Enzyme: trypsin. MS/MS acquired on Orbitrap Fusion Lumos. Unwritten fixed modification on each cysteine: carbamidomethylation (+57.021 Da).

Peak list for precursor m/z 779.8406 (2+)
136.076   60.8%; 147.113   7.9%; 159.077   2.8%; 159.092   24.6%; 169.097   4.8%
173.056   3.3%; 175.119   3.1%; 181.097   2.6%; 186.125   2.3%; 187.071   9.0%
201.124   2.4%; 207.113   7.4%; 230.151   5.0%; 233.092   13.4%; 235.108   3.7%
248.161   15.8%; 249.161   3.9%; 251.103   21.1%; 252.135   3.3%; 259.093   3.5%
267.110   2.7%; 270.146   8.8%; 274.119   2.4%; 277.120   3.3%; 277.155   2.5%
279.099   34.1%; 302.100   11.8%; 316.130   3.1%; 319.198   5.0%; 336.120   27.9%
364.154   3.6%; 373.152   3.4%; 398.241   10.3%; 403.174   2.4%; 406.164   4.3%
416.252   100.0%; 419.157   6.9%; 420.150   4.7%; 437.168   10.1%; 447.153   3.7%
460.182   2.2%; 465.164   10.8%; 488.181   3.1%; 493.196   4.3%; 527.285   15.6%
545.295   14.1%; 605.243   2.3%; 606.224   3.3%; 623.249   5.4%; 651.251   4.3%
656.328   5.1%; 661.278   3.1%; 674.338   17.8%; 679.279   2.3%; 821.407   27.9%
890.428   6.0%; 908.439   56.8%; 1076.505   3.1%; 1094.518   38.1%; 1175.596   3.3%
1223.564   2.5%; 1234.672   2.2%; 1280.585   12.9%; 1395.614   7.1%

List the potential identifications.
YDGEWSFEEPATK - 0.99

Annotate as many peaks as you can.
imm Y 136.076
y(1)+ 147.113
int. GE-CO 159.077
imm W 159.092
int. PA 169.097
int. DG 173.056
int. GE 187.071
int. SF-CO 207.113
y(2)-H2O+ 230.151
int. SF 235.108
y(2)+ 248.161
a(2)+ 251.103
int. PAT-H2O 252.135
int. EE 259.093
int. PAT 270.146
int. WS 274.119
int. FE 277.120
b(2)+ 279.099
int. DGE 302.100
int. EW 316.130
y(3)+ 319.198
b(3)+ 336.120
int. SFE 364.154
int. GEW 373.152
y(4)-H2O+ 398.241
int. FEE 406.164
y(4)+ 416.252
a(4)+ 437.168
b(4)-H2O+ 447.153
int. GEWS 460.182
b(4)+ 465.164
int. DGEW 488.181
int. SFEE 493.196
y(5)-H2O+ 527.285
y(5)+ 545.295
y(6)-H2O+ 656.328
y(6)+ 674.338
y(7)+ 821.407
y(8)-H2O+ 890.428
y(8)+ 908.439
y(9)-H2O+ 1076.505
y(9)+ 1094.518
y(10)+ 1223.564
y(11)+ 1280.585
y(12)+ 1395.614

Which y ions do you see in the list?
y1, y2, y3, y4, y5, y6, y7, y8, y9, y10, y11 and y12.